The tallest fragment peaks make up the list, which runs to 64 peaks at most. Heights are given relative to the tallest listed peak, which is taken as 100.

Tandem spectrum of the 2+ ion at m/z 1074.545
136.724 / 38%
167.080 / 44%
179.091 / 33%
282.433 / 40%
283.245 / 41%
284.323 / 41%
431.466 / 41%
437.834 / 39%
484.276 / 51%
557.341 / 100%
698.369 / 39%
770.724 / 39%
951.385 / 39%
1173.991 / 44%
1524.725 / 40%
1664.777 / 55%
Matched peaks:
557.341 → y5
1664.777 → y15
484.276 → b5
Peptide: LPSSVLC(+57.02)GSSFQAEQPITAR, probability 0.60 / something else, probability 0.40

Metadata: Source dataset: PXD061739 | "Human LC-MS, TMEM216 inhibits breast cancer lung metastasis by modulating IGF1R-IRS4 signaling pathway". This sample is of Homo sapiens origin. Recorded for this sample: strain: 293FT; material: cells; genotype: Flag-TMEM216 expression; treatment: Flag pull-down, bait TMEM216; extract: anti-Flag affinity eluate, SDS-PAGE gel band. The peptides come from proteins digested with trypsin. For these measurements the instrument was Q Exactive and fragmentation was done by HCD.